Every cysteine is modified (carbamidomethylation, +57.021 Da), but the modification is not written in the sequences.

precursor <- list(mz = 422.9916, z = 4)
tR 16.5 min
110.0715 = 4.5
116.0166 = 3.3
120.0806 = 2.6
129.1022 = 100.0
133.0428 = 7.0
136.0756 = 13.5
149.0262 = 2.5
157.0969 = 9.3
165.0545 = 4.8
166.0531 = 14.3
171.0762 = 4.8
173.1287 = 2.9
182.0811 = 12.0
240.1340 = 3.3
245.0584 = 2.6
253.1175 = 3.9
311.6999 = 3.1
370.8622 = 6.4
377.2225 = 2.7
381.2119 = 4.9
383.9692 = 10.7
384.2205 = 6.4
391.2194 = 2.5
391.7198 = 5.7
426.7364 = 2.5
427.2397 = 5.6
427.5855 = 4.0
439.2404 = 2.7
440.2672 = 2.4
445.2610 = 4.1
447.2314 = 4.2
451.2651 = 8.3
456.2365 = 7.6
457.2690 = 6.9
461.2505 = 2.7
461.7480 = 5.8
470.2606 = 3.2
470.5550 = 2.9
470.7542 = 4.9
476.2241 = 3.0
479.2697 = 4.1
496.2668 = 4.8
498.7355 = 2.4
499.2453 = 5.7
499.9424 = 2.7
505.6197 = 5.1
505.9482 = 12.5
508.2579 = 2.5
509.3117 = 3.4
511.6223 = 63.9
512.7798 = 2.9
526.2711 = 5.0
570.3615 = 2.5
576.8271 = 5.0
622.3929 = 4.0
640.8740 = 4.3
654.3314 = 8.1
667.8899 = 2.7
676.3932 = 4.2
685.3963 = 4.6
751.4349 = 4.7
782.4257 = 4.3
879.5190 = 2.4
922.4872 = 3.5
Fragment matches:
y1 +Y 182.0811
y2 +A 253.1175
y3 +K 381.2119
y4 +K 509.3117
y5 +I 622.3929
y5(2+) 311.6999
y6 +E 751.4349
y7 +K 879.5190
y7(2+) 440.2672
y11(3+) 427.2397
y12(3+) +R 479.2697
y13(3+) +P 511.6223
y13(4+) 383.9692
b2 +GV 157.0969
b9-NH3(2+) 461.2505
a2 129.1022
int PRNA 439.2404
int PRNAS 526.2711
int PRNASQ 654.3314
immonium Y 136.0756
y13(4+) M+1 384.2205
Leading candidate: GVPRNASQKEIKKAY (confidence 99%)
PTMs: none; Precursor mass error: +0.2 ppm; Intensity explained: 58%; Cleavages seen: 10 of 14; Stretches of unproven order: G1-V2, N5-Q8

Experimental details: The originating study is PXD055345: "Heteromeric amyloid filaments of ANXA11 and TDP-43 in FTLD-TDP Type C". The sample is from Homo sapiens. Experimental condition: material: prefrontal cortex, sarkosyl-insoluble filament extract; clinical group: FTLD-TDP type C; extract: sarkosyl-insoluble, chymotrypsin digest; fraction: 3. Enzymatic digestion was performed using chymotrypsin. Precursors were fragmented using HCD; instrument: Q Exactive Plus.